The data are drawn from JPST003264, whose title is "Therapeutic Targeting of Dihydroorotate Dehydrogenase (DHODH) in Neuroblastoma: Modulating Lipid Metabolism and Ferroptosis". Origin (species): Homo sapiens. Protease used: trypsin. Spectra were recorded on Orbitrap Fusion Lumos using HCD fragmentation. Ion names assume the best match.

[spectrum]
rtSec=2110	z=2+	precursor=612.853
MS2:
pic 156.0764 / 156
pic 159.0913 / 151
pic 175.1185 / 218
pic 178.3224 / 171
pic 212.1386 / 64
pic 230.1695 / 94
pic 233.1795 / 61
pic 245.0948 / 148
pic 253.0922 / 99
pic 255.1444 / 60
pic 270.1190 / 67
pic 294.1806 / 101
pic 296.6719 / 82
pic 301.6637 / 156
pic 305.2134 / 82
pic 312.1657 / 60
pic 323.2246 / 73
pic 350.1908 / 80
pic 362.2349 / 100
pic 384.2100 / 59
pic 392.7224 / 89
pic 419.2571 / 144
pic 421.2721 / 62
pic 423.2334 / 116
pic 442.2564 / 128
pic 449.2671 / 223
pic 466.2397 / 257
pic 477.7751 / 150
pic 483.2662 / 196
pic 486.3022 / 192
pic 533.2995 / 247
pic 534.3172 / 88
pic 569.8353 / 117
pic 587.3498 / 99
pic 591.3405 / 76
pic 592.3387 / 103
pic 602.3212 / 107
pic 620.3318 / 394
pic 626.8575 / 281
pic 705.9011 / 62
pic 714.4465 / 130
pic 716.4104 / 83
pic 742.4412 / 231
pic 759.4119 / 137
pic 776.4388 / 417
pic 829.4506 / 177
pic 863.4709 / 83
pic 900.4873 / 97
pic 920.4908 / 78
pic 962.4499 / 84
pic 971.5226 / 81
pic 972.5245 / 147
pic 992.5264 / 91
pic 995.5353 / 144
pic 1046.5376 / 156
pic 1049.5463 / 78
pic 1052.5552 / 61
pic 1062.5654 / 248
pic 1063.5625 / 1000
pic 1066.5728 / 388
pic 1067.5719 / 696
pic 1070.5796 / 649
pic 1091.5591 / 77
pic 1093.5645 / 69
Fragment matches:
175.1185,y1
483.2662,y5
776.4388,y8
863.4709,y9
362.2349,b1
449.2671,b2
742.4412,b5
255.1444,y2-17
312.1657,y3-17
466.2397,y5-17
759.4119,y8-17
423.2334,y9-18(2+)
421.2721,a2
714.4465,a5
294.1806,int PPV
305.2134,tag ion
Ranked matches:
1. [TMTpro]-GSPPVPGGPR, probable
Explained intensity: 23% | Bond coverage: 4 of 9 | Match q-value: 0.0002 | Species: Homo sapiens